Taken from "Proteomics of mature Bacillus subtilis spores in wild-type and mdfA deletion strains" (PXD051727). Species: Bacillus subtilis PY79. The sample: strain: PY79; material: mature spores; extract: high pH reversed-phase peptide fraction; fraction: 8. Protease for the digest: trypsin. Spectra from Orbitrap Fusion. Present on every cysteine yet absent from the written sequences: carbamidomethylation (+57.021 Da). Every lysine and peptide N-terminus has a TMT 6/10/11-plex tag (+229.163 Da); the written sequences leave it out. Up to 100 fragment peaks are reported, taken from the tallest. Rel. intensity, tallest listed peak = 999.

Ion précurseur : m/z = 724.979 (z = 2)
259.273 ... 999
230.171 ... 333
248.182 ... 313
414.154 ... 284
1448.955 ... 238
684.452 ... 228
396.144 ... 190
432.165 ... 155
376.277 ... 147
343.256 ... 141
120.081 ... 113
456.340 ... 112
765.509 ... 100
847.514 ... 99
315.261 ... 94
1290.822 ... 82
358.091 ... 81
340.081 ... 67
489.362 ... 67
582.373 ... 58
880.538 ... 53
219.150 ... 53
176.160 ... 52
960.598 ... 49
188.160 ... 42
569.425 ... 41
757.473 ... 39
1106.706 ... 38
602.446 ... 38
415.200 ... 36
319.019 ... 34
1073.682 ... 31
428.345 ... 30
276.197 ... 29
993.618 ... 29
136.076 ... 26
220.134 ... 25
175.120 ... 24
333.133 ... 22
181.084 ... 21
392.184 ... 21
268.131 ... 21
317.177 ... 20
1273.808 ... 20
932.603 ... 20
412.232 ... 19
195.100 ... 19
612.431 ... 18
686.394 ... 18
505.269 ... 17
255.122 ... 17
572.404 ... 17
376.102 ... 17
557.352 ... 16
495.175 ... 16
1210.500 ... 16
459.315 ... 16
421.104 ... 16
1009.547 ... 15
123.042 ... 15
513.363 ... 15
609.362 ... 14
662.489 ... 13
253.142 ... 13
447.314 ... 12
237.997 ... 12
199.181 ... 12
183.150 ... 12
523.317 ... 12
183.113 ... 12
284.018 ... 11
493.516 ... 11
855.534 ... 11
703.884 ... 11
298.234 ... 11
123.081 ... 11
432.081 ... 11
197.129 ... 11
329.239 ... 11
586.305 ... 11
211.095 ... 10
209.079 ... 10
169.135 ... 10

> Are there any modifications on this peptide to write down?
Nope.

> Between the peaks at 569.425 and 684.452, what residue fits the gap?
Peak-to-peak difference 115.027; matches aspartate (D), residue mass 115.027.

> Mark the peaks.
376.277: y1 +K | 489.362: y2 +L | 602.446: y3 +L | 765.509: y4 +Y | 880.538: y5 +D | 993.618: y6 +I | 1106.706: y7 +L | 343.256: b1 +L | 456.340: b2 +L | 569.425: b3 +I | 684.452: b4 +D | 847.514: b5 +Y | 960.598: b6 +L | 1073.682: b7 +L | 315.261: a1 | 428.345: a2 | 932.603: a6 | 1448.955: prec | 392.184: int. IDY | 505.269: int. LIDY | 136.076: imm. Y | 230.171: cleaved tag

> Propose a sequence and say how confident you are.
1) LLIDYLLK (near certain)

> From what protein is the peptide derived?
L-aspartate oxidase (nadB, P38032), residues 131 to 138.

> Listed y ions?
y1, y2, y3, y4, y5, y6 and y7.